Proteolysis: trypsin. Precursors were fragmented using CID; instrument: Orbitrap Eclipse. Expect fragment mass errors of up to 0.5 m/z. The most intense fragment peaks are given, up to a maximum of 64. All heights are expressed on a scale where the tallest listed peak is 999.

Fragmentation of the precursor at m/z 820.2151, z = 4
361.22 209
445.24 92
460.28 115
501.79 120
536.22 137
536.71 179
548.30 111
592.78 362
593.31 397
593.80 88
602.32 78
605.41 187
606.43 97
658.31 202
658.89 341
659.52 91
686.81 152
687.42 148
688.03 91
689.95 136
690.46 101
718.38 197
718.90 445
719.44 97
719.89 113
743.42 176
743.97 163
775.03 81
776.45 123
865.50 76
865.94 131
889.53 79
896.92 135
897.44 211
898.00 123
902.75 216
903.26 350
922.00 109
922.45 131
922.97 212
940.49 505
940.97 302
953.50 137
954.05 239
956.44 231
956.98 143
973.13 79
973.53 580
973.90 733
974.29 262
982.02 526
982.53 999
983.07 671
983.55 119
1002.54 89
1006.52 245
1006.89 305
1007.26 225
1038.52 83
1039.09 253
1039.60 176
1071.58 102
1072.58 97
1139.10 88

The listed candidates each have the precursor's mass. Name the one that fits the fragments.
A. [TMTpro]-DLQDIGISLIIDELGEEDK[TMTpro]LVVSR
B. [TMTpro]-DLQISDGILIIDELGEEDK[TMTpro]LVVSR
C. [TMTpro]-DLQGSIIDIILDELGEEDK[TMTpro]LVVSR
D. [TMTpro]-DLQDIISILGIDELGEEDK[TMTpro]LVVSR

D, peptide [TMTpro]-DLQDIISILGIDELGEEDK[TMTpro]LVVSR. Matched b and y ions per candidate: 9 for A, 7 for B, 7 for C and 13 for D.

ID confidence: 0.99
What each peak is: 982.53 [y15 2+], 897.44 [y13 2+], 361.22 [y3], 689.95 [y9 2+], 776.45 [b4], 460.28 [y4], 922.00 [b14 2+], 1071.58 [b7-H2O], 1002.54 [b6], 1139.10 [y18 2+], 1038.52 [y16 2+], 775.03 [y11 2+], 973.13 [y15-H2O 2+], 889.53 [b5], 602.32 [b8 2+], 865.50 [b13 2+]